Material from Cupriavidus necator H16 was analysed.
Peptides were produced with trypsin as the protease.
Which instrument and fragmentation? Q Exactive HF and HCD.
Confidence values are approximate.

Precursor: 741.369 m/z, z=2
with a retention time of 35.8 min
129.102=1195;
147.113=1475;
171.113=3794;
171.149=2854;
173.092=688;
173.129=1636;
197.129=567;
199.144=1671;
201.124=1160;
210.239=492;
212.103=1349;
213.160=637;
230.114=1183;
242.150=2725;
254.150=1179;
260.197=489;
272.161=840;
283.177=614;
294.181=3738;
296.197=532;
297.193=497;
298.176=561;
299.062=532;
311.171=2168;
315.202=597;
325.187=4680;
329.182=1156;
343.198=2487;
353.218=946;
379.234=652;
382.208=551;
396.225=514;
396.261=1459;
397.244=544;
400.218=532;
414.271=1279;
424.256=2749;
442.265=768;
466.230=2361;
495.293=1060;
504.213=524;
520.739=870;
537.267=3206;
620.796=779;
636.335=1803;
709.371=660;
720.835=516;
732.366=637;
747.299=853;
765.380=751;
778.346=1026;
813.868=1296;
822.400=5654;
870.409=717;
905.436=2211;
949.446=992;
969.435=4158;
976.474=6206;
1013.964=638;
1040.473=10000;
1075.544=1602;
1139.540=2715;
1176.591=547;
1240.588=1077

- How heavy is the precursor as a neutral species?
  Mass (neutral) 1480.723 Da, computed as (m/z − 1.00728) × 2.

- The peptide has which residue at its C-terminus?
  Lysine (K)

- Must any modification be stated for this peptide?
  Yes. What should be reported: oxidation on M7.

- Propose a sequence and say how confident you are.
  1) LGATVAM[Oxidation]GEVAGDFK | confident

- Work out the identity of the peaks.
  129.102: y1-H2O | 147.113: y1 | 171.113: b2 | 173.092: int. AT | 173.129: int. TV-CO | 201.124: int. TV | 212.103: int. GAT-H2O | 230.114: int. GAT | 242.150: b3 | 254.150: int. ATV-H2O | 272.161: int. ATV | 294.181: y2 | 315.202: a4 | 325.187: b4-H2O | 329.182: int. GATV | 343.198: b4 | 414.271: a5 | 424.256: b5-H2O | 442.265: b5 | 466.230: y4 | 495.293: b6-H2O | 520.739: y10++ | 537.267: y5 | 620.796: y12++ | 636.335: y6 | 709.371: p-CH4SO++ | 732.366: p-H2O++ | 765.380: y7 | 822.400: y8 | 905.436: y9-CH4SO | 969.435: y9 | 976.474: y10-CH4SO | 1040.473: y10 | 1075.544: y11-CH4SO | 1139.540: y11 | 1176.591: y12-CH4SO | 1240.588: y12

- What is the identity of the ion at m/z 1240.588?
  Peak m/z 1240.588 -> y12: the last 12 residues (TVAMGEVAGDFK), charge 1+.

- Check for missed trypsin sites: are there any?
  Missed cleavages: none.